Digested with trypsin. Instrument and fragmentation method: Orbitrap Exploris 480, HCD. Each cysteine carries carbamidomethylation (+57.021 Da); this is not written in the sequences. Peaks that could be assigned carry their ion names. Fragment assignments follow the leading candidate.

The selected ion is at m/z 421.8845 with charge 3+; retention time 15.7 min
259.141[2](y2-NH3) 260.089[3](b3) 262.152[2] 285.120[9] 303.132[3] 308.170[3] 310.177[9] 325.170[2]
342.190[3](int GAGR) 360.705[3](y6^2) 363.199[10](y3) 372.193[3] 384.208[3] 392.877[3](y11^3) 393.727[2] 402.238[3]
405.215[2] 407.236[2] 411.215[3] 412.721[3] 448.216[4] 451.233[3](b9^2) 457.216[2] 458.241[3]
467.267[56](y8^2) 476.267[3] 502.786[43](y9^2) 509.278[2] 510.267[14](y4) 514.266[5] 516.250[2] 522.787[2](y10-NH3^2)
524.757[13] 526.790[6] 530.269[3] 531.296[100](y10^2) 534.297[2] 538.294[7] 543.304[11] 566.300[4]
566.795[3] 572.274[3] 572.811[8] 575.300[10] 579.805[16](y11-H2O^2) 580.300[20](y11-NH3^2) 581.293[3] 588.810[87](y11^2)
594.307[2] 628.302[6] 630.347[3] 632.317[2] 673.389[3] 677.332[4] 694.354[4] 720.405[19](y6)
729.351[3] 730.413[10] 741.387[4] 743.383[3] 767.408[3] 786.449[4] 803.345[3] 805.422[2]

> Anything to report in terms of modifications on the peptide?
Yes, the peptide carries deamidation on N2.

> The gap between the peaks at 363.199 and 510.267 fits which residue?
Here the gap is 147.068, a match for phenylalanine (F) with its residue mass of 147.068.

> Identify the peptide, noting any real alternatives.
SN(+0.98)GAGRPIFSTR (prob. 99%)